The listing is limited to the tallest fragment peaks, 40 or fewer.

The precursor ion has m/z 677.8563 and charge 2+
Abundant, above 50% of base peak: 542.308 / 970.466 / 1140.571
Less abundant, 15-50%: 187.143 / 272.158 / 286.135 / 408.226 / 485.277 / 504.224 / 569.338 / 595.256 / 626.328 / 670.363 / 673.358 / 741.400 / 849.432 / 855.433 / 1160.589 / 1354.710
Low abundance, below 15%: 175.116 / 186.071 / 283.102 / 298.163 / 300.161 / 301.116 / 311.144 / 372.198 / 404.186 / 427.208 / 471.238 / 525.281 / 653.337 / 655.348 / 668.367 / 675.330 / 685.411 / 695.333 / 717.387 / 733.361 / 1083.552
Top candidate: TIGLDNAQGPAAAR (confidence 0.99)
Mods: none
Mass error: -1.5 ppm
Matched intensity: 57%
Backbone bonds with an ion: 9 of 13
Neutral mass: 1353.698 Da
Order not fixed by the main ion series: T1-I2, P10-A13
Assignments: {"1140.57": "y12", "970.47": "y10", "542.31": "y6", "670.36": "y7", "741.40": "y8", "855.43": "y9", "1354.71": "parent", "187.14": "a2", "485.28": "y5", "272.16": "b3", "175.12": "y1", "525.28": "y6-17", "653.34": "y7-17", "1083.55": "y11", "300.16": "y3-17"}

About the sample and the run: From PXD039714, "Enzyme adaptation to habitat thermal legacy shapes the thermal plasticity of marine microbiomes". Recorded for this sample: organism: marine sediment microbial community; material: marine sediment proteome. The sample was digested using trypsin. Source instrument: TripleTOF 5600.